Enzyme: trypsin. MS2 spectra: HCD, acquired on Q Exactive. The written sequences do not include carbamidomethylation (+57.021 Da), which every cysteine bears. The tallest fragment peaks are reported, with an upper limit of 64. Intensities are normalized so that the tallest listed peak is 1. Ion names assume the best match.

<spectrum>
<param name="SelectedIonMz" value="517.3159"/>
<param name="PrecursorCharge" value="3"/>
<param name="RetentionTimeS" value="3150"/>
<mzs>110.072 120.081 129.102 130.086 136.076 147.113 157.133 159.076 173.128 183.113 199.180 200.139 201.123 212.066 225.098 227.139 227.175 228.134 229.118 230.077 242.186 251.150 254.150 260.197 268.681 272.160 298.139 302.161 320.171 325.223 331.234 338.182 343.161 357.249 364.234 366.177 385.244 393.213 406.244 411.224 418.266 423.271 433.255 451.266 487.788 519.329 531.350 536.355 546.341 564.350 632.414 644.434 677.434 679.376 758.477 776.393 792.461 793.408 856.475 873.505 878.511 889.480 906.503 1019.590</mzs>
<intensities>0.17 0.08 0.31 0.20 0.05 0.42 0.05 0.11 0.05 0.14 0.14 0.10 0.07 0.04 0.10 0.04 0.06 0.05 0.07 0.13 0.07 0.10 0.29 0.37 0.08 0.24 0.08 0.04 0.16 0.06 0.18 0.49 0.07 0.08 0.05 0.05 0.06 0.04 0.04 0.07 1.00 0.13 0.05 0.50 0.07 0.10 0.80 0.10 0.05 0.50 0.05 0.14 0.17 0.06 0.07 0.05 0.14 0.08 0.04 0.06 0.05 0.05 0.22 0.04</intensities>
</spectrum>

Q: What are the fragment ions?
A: 147.11 [y1 +K], 260.20 [y2 +L], 331.23 [y3 +A], 418.27 [y4 +S], 531.35 [y5 +I], 644.43 [y6 +L], 758.48 [y7 +N], 873.51 [y8 +D], 201.12 [b2 +LS], 338.18 [b3 +H], 451.27 [b4 +L], 564.35 [b5 +L], 677.43 [b6 +I], 792.46 [b7 +D], 906.50 [b8 +N], 1019.59 [b9 +L], 129.10 [y1-H2O], 130.09 [y1-NH3], 242.19 [y2-H2O], 856.48 [y8-NH3], 183.11 [b2-H2O], 320.17 [b3-H2O], 433.26 [b4-H2O], 546.34 [b5-H2O], 889.48 [b8-NH3], 173.13 [a2], 423.27 [a4], 536.36 [a5], 878.51 [a8], 159.08 [internal-SA], 199.18 [internal-LL-CO], 200.14 [internal-NL-CO], 225.10 [internal-SH], 227.18 [internal-LL], 228.13 [internal-NL], 229.12 [internal-ID], 230.08 [internal-DN], 251.15 [internal-HL], 254.15 [internal-ISA-H2O], 272.16 [internal-ISA], 343.16 [internal-IDN], 364.23 [internal-HLL], 385.24 [internal-LISA], 110.07 [imm H]

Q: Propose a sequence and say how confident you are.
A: LSHLLIDNLISALK
Match probability: 99%

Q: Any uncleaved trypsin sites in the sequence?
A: It has none.